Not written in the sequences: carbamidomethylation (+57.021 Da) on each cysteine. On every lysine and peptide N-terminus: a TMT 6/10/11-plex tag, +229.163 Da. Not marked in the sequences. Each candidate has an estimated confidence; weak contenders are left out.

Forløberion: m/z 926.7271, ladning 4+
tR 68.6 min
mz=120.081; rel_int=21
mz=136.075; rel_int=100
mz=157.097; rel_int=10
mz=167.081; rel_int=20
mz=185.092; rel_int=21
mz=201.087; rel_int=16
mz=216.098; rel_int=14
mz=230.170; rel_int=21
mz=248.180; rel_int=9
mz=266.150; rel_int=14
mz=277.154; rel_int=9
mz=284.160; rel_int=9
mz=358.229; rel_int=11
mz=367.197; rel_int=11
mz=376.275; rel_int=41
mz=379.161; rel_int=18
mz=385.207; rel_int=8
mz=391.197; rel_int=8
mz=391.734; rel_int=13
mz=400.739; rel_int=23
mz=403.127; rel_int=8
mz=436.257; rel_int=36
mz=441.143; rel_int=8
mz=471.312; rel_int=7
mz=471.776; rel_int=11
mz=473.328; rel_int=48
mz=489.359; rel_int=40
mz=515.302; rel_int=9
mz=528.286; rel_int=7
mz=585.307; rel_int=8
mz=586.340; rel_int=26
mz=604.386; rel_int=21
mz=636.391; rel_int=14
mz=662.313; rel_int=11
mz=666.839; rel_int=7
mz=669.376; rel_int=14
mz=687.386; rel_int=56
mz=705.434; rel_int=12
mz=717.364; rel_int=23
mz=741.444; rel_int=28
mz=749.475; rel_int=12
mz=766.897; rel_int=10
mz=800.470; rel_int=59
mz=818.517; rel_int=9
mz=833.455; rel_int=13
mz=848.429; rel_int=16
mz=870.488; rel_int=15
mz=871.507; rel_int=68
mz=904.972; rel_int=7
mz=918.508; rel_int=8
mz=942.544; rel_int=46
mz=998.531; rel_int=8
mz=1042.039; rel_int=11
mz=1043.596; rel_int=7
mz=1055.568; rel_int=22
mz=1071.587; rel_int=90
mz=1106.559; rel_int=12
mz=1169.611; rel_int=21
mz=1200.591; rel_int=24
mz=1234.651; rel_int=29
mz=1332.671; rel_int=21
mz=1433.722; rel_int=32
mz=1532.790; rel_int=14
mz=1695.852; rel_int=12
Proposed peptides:
1) QIDTLAAEYPSVTNYLYVTYNGQEHDIK (prob. 99%)
Modifications: only the fixed ones | Mass error: -0.8 ppm | Cleavages seen: 21 of 27 | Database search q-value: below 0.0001 | Observed mass: 3702.879 Da
Identified fragments:
mz=120.081; rel_int=21; annotation=unknown
mz=136.075; rel_int=100; annotation=imm. Y
mz=157.097; rel_int=10; annotation=PS-28 internal
mz=167.081; rel_int=20; annotation=PS-18 internal
mz=185.092; rel_int=21; annotation=PS internal
mz=201.087; rel_int=16; annotation=AE internal
mz=216.098; rel_int=14; annotation=TN internal
mz=230.170; rel_int=21; annotation=intact tag
mz=248.180; rel_int=9; annotation=unknown
mz=266.150; rel_int=14; annotation=PSV-18 internal
mz=277.154; rel_int=9; annotation=YL internal
mz=284.160; rel_int=9; annotation=PSV internal
mz=358.229; rel_int=11; annotation=b1
mz=367.197; rel_int=11; annotation=unknown
mz=376.275; rel_int=41; annotation=y1
mz=379.161; rel_int=18; annotation=TNY internal
mz=385.207; rel_int=8; annotation=LAAE internal
mz=391.197; rel_int=8; annotation=NYL internal
mz=391.734; rel_int=13; annotation=unknown
mz=400.739; rel_int=23; annotation=unknown
mz=403.127; rel_int=8; annotation=unknown
mz=436.257; rel_int=36; annotation=unknown
mz=441.143; rel_int=8; annotation=unknown
mz=471.312; rel_int=7; annotation=b2
mz=471.776; rel_int=11; annotation=unknown
mz=473.328; rel_int=48; annotation=unknown
mz=489.359; rel_int=40; annotation=y2
mz=515.302; rel_int=9; annotation=unknown
mz=528.286; rel_int=7; annotation=y7(2+)
mz=585.307; rel_int=8; annotation=y8(2+)
mz=586.340; rel_int=26; annotation=b3
mz=604.386; rel_int=21; annotation=y3
mz=636.391; rel_int=14; annotation=unknown
mz=662.313; rel_int=11; annotation=PSVTNY internal
mz=666.839; rel_int=7; annotation=y9(2+)
mz=669.376; rel_int=14; annotation=b4-18
mz=687.386; rel_int=56; annotation=b4
mz=705.434; rel_int=12; annotation=unknown
mz=717.364; rel_int=23; annotation=y10(2+)
mz=741.444; rel_int=28; annotation=y4
mz=749.475; rel_int=12; annotation=unknown
mz=766.897; rel_int=10; annotation=y11(2+)
mz=800.470; rel_int=59; annotation=b5
mz=818.517; rel_int=9; annotation=unknown
mz=833.455; rel_int=13; annotation=unknown
mz=848.429; rel_int=16; annotation=y12(2+)
mz=870.488; rel_int=15; annotation=y5
mz=871.507; rel_int=68; annotation=b6
mz=904.972; rel_int=7; annotation=y13(2+)
mz=918.508; rel_int=8; annotation=unknown
mz=942.544; rel_int=46; annotation=b7
mz=998.531; rel_int=8; annotation=unknown
mz=1042.039; rel_int=11; annotation=unknown
mz=1043.596; rel_int=7; annotation=a8
mz=1055.568; rel_int=22; annotation=y7
mz=1071.587; rel_int=90; annotation=b8
mz=1106.559; rel_int=12; annotation=unknown
mz=1169.611; rel_int=21; annotation=y8
mz=1200.591; rel_int=24; annotation=unknown
mz=1234.651; rel_int=29; annotation=b9
mz=1332.671; rel_int=21; annotation=y9
mz=1433.722; rel_int=32; annotation=y10
mz=1532.790; rel_int=14; annotation=y11
mz=1695.852; rel_int=12; annotation=y12

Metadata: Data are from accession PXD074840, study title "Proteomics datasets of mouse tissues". The material is from Mus musculus. Conditions of this sample: strain: C57BL/6N; sex: male and female mixed in TMT set. Proteins were cut into peptides with trypsin. Instrument used: Orbitrap Exploris 240. Fragmentation used: HCD.